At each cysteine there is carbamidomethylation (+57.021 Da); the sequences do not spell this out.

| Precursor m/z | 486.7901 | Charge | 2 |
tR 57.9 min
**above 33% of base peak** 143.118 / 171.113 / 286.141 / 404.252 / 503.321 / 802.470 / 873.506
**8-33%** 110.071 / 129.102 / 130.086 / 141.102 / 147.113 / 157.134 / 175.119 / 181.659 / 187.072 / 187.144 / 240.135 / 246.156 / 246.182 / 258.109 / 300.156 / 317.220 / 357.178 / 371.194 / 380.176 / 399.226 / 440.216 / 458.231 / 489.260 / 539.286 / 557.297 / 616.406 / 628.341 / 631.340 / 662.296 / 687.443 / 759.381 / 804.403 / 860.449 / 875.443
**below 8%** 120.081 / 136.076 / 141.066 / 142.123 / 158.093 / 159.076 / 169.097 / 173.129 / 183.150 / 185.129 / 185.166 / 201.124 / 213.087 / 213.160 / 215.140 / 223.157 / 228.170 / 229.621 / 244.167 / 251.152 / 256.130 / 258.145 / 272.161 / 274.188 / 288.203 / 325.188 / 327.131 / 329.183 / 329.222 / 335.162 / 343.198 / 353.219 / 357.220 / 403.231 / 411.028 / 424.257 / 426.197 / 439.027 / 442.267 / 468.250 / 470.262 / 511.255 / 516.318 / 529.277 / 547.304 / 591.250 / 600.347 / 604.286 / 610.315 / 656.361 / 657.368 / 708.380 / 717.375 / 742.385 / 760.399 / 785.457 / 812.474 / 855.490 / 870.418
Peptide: VADAIVSAVK (prob. 0.99)
Calculated mass: 971.5651 Da
Error: +0.5 ppm
Backbone bonds with an ion: 9 of 9
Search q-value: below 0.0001
Protein: Probable oxidoreductase EphD (ephD, P9WGS3)
Fragment assignments: 129.102 -> y1-18; 130.086 -> y1-17; 141.066 -> int SA-18; 143.118 -> a2; 147.113 -> y1; 157.134 -> int AI-28; 159.076 -> int SA; 171.113 -> b2; 185.129 -> int AI; 185.166 -> int IV-28; 187.072 -> int AD; 213.160 -> int IV; 228.170 -> y2-18; 246.182 -> y2; 258.109 -> int ADA; 258.145 -> a3; 286.141 -> b3; 300.156 -> int DAI; 317.220 -> y3; 329.183 -> a4; 357.178 -> b4; 371.194 -> int ADAI; 399.226 -> int DAIV; 404.252 -> y4; 442.267 -> a5; 470.262 -> b5; 503.321 -> y5; 616.406 -> y6; 656.361 -> b7; 687.443 -> y7; 802.470 -> y8; 855.490 -> y9-18; 873.506 -> y9

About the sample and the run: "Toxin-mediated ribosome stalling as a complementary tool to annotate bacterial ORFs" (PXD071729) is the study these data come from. organism=Mycobacterium tuberculosis H37Rv. Proteolysis: trypsin. Acquisition was done on Orbitrap Eclipse.